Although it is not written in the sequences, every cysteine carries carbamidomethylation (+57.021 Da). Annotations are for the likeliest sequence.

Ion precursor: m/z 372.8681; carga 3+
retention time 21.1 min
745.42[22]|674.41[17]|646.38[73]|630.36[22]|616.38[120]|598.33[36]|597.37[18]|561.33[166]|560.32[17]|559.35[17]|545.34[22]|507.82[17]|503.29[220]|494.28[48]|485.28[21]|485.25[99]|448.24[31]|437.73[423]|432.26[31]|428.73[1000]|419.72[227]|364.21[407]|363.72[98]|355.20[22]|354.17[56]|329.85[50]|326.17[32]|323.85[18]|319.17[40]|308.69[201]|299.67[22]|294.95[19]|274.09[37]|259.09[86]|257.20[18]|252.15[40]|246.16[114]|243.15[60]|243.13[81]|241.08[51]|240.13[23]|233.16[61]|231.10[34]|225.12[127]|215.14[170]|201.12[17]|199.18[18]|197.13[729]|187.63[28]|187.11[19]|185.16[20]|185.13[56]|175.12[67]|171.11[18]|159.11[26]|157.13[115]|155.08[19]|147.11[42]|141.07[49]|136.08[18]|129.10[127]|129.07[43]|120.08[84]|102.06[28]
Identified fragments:
  428.73 y7-18(2+)
  437.73 y7(2+)
  364.21 y6-18(2+)
  503.29 y4
  308.69 y5(2+)
  215.14 a2
  225.12 b2-18
  616.38 y5
  246.16 y2
  259.09 int EE
  243.13 b2
  175.12 y1
  243.15 y4-18(2+)
  354.17 b3-18
  241.08 int EE-18
  329.85 y8(3+)
  494.28 y8(2+)
  252.15 y4(2+)
  231.10 int EE-28
  187.63 y3(2+)
  102.06 a1
  745.42 y6
  485.28 y4-18
Assignment: ELEEIEKAR
Probability correct: 99%
Alternatives: nothing close
Mass error: +0.2 ppm
Backbone bonds with an ion: 8 of 8
Observed mass: 1115.582 Da

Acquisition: The sample: run type: standard. Fragmented using HCD. The sample consists of synthetic peptides.